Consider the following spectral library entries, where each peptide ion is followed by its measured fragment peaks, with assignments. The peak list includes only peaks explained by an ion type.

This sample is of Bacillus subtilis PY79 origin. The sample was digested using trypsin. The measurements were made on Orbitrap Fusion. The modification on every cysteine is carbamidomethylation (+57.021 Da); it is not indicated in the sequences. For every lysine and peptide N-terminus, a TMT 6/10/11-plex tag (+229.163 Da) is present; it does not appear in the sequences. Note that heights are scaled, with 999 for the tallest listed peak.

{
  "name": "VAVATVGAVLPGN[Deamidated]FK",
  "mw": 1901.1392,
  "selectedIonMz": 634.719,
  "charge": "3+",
  "peaks": [[120.081, 20, "immonium F"], [155.082, 52, "PG internal"], [157.098, 18, "VG internal"], [228.135, 21, "VGA internal"], [230.171, 195, "cleaved tag"], [258.146, 19, "TVG internal"], [270.109, 37, "PGN[Deamidated] internal"], [301.245, 23, "a1"], [329.240, 58, "b1"], [376.277, 245, "y1"], [400.277, 107, "b2"], [417.178, 12, "PGN[Deamidated]F internal"], [471.351, 25, "a3"], [499.346, 188, "b3"], [523.346, 761, "y2"], [570.383, 285, "b4"], [621.347, 21, "y3-NH3"], [638.373, 319, "y3"], [643.436, 38, "a5"], [653.420, 374, "b5-H2O"], [671.431, 777, "b5"], [695.395, 382, "y4"], [752.489, 408, "b6-H2O"], [770.499, 258, "b6"], [792.448, 842, "y5"], [827.521, 999, "b7"], [870.563, 75, "a8"], [898.558, 681, "b8"], [905.532, 42, "y6"], [969.628, 25, "a9"], [997.626, 158, "b9"]]
}
Posterior probability: 0.99

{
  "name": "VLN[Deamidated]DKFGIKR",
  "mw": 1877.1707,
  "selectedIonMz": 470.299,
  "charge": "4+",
  "peaks": [[120.081, 221, "immonium F"], [175.119, 328, "y1"], [230.171, 999, "cleaved tag"], [301.245, 141, "a1"], [329.240, 282, "b1"], [442.324, 189, "b2"], [515.355, 77, "y2-NH3"], [517.322, 135, "y9+++"], [557.352, 399, "b3"], [672.379, 332, "b4"], [685.457, 107, "y4-NH3"], [849.557, 93, "y5"], [1029.636, 413, "b5"], [1148.708, 63, "a6"], [1176.704, 89, "b6"], [1206.811, 840, "y6"], [1233.728, 340, "b7"], [1304.811, 87, "y7-NH3"], [1321.839, 994, "y7"], [1419.844, 180, "y8-NH3"], [1436.867, 415, "y8"], [1549.951, 164, "y9"]]
}
Posterior probability: 0.99

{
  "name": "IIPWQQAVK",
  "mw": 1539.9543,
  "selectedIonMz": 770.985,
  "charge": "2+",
  "peaks": [[159.092, 116, "immonium W"], [230.171, 968, "cleaved tag"], [256.145, 91, "PW-CO internal"], [257.125, 23, "QQ internal"], [284.140, 128, "PW internal"], [315.146, 35, "WQ internal"], [315.261, 519, "a1"], [343.256, 999, "b1"], [376.277, 360, "y1"], [412.200, 152, "PWQ internal"], [428.345, 130, "a2"], [456.340, 581, "b2"], [475.346, 211, "y2"], [540.259, 66, "PWQQ internal"], [546.384, 226, "y3"], [553.393, 24, "b3"], [611.296, 97, "PWQQA internal"], [656.430, 24, "y4-H2O"], [657.417, 80, "y4-NH3"], [674.443, 196, "y4"], [710.365, 44, "PWQQAV internal"], [711.478, 44, "a4"], [739.474, 51, "b4"], [785.475, 123, "y5-NH3"], [802.502, 188, "y5"], [867.534, 60, "b5"], [988.582, 107, "y6"], [995.588, 59, "b6"], [1066.627, 79, "b7"], [1068.609, 57, "y7-NH3"], [1085.634, 742, "y7"], [1165.698, 26, "b8"], [1198.721, 132, "y8"], [1540.968, 258, "precursor"]]
}
Posterior probability: 0.99

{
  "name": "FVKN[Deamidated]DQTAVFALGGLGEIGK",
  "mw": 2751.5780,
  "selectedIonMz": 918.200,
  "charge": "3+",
  "peaks": [[120.081, 60, "immonium F"], [228.135, 43, "LGG internal"], [230.171, 542, "cleaved tag"], [376.277, 223, "y1"], [377.240, 86, "b1"], [417.288, 60, "b3++"], [433.298, 339, "y2"], [476.309, 61, "b2"], [546.383, 183, "y3"], [596.345, 58, "b6++"], [637.864, 115, "b7-H2O++"], [646.869, 260, "b7++"], [675.431, 89, "y4"], [731.922, 406, "b9++"], [833.566, 68, "b3"], [845.531, 59, "y6"], [902.556, 104, "y7"], [948.597, 841, "b4"], [959.577, 344, "y8"], [1063.623, 478, "b5"], [1072.662, 87, "y9"], [1143.697, 81, "y10"], [1290.762, 44, "y11"], [1335.772, 236, "a8"], [1345.759, 158, "b8-H2O"], [1363.777, 999, "b8"], [1434.839, 225, "a9"], [1462.839, 38, "b9"], [1609.905, 463, "b10"], [1680.941, 317, "b11"]]
}
Posterior probability: 0.99

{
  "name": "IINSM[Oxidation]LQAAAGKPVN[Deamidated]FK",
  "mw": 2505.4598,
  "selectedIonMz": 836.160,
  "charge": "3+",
  "peaks": [[120.081, 38, "immonium F"], [230.171, 999, "cleaved tag"], [315.261, 259, "a1"], [343.255, 417, "b1"], [376.277, 198, "y1"], [428.345, 90, "a2"], [456.340, 204, "b2"], [523.346, 486, "y2"], [570.384, 122, "b3"], [629.420, 72, "a4"], [638.374, 144, "y3"], [657.416, 151, "b4"], [740.453, 151, "b5-CH4SO"], [804.451, 76, "b5"], [834.495, 597, "y5"], [852.016, 37, "y12++"], [853.536, 94, "b6-CH4SO"], [917.534, 51, "b6"], [981.594, 128, "b7-CH4SO"], [1052.631, 57, "b8-CH4SO"], [1123.668, 90, "b9-CH4SO"], [1191.751, 48, "y6"], [1194.703, 49, "b10-CH4SO"], [1248.776, 165, "y7"], [1319.813, 175, "y8"], [1390.846, 93, "y9"], [1589.945, 56, "y11"], [1608.986, 170, "b12-CH4SO"], [1786.065, 65, "y13-CH4SO"], [1920.134, 157, "b15-CH4SO"]]
}
Posterior probability: 0.99